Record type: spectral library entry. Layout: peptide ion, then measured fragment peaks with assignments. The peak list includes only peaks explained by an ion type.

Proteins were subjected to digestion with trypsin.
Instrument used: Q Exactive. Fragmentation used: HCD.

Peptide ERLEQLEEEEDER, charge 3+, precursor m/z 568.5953
175.12;47 <y_1>
304.16;51 <y_2>
419.19;22 <y_3>
528.28;26 <b_4>
548.23;38 <y_4>
638.33;11 <b_5-H2O>
656.33;100 <b_5>
677.27;43 <y_5>
741.42;17 <a_6>
769.42;47 <b_6>
788.30;21 <y_6-H2O>
806.31;82 <y_6>
898.46;29 <b_7>
917.34;19 <y_7-H2O>
935.35;37 <y_7>
How sure: 0.99

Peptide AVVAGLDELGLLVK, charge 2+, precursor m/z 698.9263
129.10;20 <y_1-H2O>
130.09;9 <y_1-NH3>
143.12;70 <a_2>
147.11;21 <y_1>
171.11;100 <b_2>
228.13;27 <int(VAG)>
242.15;11 <int(AGL)>
270.18;61 <b_3>
313.22;9 <a_4>
341.22;12 <b_4>
357.18;9 <int(AGLD)>
359.26;9 <y_3>
529.37;13 <y_5>
771.49;13 <y_7>
886.52;53 <y_8>
1056.62;79 <y_10>
1127.66;66 <y_11>
1226.73;25 <y_12>
How sure: 0.99

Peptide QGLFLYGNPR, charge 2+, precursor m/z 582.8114
84.04;18 <immonium Q-NH3>
86.10;98 <immonium L/I>
87.06;5 <immonium N>
101.07;15 <a_1>
120.08;100 <immonium F>
136.08;14 <immonium Y>
143.12;7 <int(GL-CO)>
158.09;8 <a_2>
168.08;20 <b_2-H2O>
169.06;6 <b_2-NH3>
171.11;6 <int(GL)>
175.12;24 <y_1>
186.09;21 <b_2>
233.16;9 <int(LF-CO)>
255.14;9 <y_2-NH3>
261.16;7 <int(LF)>
271.17;5 <a_3>
272.17;15 <y_2>
281.16;9 <b_3-H2O>
282.14;15 <b_3-NH3>
299.17;38 <b_3>
428.23;8 <b_4-H2O>
429.21;26 <b_4-NH3>
443.23;47 <y_4>
446.24;5 <b_4>
573.80;85 <precursor-H2O++>
606.30;91 <y_5>
719.38;58 <y_6>
866.45;58 <y_7>
979.53;15 <y_8>
1036.55;8 <y_9>
How sure: 0.99